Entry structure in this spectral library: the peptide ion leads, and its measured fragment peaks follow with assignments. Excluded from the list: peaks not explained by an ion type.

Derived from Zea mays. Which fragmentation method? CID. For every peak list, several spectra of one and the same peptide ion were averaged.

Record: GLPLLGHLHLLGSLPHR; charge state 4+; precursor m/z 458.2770
312.171 179 y2
409.225 778 y3
445.225 156 internal GHLH
609.342 156 y5
666.358 999 y6
725.413 378 y13++
779.441 700 y7
781.957 184 y14++
782.454 195 y14++ 13C
892.524 332 y8
1029.587 227 y9
1142.667 79 y10
Reliability: confident, 99%

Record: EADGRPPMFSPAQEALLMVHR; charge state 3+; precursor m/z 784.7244
297.152 264 internal PAQ
426.187 121 internal PAQE
529.234 536 b5
535.726 215 b10-H2O++
542.280 555 y4
544.735 219 b10++
628.780 290 b12++
632.834 622 y11++
633.336 634 y11++ 13C
655.358 999 y5
676.350 458 y12++
692.814 307 b13++
757.327 203 b14++
768.448 771 y6
778.706 404 prec-H2O+++
792.851 400 b15++
793.352 438 b15++ 13C
839.485 881 y7
854.371 284 b8
912.454 151 y16++
968.525 594 y8
1001.437 281 b9
1070.471 299 b10-H2O
1088.475 825 b10
1096.572 424 y9
1097.589 550 y9 13C
1256.552 238 b12
Reliability: confident, 99%